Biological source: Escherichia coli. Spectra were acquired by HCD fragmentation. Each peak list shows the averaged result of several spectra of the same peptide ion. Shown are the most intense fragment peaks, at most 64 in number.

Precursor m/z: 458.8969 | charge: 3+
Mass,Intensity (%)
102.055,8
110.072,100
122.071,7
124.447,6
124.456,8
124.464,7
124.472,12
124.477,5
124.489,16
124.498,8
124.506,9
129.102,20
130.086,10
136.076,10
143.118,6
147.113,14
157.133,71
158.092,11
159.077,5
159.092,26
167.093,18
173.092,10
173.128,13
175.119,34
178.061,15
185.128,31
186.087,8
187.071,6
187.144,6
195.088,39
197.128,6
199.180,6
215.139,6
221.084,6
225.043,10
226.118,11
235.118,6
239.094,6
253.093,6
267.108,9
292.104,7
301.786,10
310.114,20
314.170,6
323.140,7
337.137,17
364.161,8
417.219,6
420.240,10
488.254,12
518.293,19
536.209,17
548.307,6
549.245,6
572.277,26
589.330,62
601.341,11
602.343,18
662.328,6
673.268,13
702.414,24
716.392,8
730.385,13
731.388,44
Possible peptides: {"GHDPEHIATLER": "very high"}
Modified residues: none | Chemical formula: C58H91N19O20 | Theoretical neutral mass: 1373.6688 Da | Explained intensity: 41% | Protein's organism: Escherichia coli | Order taken from the database: G1-H2, P4-E5, T9-E11
Annotation:
y(1) +R 175.119
y(4) +TLE 518.293
y(5) +A 589.330
y(6) +I 702.414
y(7)^2+ +H 420.240
b(2) +GH 195.088
b(3) +D 310.114
b(5) +PE 536.209
b(6) +H 673.268
b(6)^2+ 337.137
y(1)-17 158.092
b(3)-18 292.104
a(2) 167.093
internal-PEH 364.161
imm. E 102.055
imm. H 110.072